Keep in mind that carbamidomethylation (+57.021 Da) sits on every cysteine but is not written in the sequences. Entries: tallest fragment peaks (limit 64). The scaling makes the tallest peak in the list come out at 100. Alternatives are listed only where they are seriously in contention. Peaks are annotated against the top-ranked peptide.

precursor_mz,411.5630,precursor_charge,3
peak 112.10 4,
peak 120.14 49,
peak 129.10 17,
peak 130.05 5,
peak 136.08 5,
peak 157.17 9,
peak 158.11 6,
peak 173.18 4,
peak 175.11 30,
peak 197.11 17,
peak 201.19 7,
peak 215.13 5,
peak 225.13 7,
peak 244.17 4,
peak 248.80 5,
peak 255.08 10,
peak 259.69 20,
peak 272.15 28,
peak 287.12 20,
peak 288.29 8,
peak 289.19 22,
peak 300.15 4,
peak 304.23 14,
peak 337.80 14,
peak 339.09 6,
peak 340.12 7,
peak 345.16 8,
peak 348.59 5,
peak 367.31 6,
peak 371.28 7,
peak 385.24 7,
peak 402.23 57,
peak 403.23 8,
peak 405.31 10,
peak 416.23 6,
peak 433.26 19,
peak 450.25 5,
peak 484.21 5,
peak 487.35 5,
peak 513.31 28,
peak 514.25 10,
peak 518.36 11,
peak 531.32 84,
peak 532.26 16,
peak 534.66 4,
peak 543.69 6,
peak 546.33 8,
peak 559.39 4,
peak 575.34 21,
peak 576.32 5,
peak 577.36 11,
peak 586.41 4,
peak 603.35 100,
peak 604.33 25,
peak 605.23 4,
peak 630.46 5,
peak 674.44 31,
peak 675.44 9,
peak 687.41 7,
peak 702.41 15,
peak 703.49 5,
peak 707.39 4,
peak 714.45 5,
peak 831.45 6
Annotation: 175.11 [y1 +R] | 289.19 [y2 +N] | 402.23 [y3 +L] | 531.32 [y4 +E] | 630.46 [y5 +V] | 687.41 [y6 +G] | 304.23 [b2 +FR] | 433.26 [b3 +E] | 546.33 [b4 +I] | 603.35 [b5 +G] | 702.41 [b6 +V] | 831.45 [b7 +E] | 157.17 [y1-H2O] | 272.15 [y2-NH3] | 385.24 [y3-NH3] | 513.31 [y4-H2O] | 287.12 [b2-NH3] | 405.31 [a3] | 518.36 [a4] | 120.14 [imm(F)] | 403.23 [y3+i] | 532.26 [y4+i] | 604.33 [b5+i] | 703.49 [b6+i]
Best hit: FREIGVELNR [firm]
PTMs: none
Elemental formula: C54H89N17O16
Calculated mass: 1231.6673 Da
Error: -0.1 ppm
Intensity explained: 65%
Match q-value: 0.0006
Observed mass: 1231.667 Da

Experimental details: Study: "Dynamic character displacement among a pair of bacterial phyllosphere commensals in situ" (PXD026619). Organisms in this study: Rhizobium sp. Leaf68 and Sphingomonas sp. Leaf257. Digestion enzyme: trypsin. Setup: Orbitrap Fusion, HCD. The fragment scans are low resolution (about ±0.5 m/z).